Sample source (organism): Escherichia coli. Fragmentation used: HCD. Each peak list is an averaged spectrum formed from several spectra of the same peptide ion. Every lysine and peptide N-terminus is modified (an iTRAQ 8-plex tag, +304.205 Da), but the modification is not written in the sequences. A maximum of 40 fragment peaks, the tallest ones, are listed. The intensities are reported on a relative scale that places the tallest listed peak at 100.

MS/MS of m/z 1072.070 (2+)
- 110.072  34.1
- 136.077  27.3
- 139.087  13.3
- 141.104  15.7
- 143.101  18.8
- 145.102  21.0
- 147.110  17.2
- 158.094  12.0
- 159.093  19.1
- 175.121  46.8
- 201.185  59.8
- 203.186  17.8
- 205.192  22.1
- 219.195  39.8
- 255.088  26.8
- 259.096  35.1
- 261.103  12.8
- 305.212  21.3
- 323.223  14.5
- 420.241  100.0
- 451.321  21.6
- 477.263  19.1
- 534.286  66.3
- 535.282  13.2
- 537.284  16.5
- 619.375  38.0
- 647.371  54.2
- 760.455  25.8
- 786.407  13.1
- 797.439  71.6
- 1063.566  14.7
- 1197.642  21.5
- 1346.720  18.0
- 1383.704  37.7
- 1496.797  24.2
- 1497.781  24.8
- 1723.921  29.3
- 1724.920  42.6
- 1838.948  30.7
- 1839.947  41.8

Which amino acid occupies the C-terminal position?
Arginine, symbol R.

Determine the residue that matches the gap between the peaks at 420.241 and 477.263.
A gap of 57.022 fits glycine (G), residue mass 57.021.

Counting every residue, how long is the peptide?
17 residues long.

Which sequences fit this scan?
1. DGGIIGEATLDFISQFR [0.99]

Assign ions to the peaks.
175.121: y1, 537.284: y4, 797.439: y6, 1197.642: y10, 1383.704: y12, 1496.797: y13, 1723.921: y16, 420.241: b1, 477.263: b2, 534.286: b3, 647.371: b4, 760.455: b5, 1346.720: b11, 158.094: y1-NH3, 619.375: a4, 1063.566: precursor-NH3++, 305.212: cleaved tag, 535.282: b3 isotope, 1497.781: y13 isotope, 1724.920: y16 isotope

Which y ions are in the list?
y1, y4, y6, y10, y12, y13 and y16.

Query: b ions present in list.
b1, b2, b3, b4, b5 and b11.

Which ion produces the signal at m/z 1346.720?
The peak at m/z 1346.720 is the ion b11, which here means the first 11 residues (DGGIIGEATLD), charge 1+.

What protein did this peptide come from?
Glycerol-3-phosphate regulon repressor (glpR, P0ACL0), residues 148 to 164.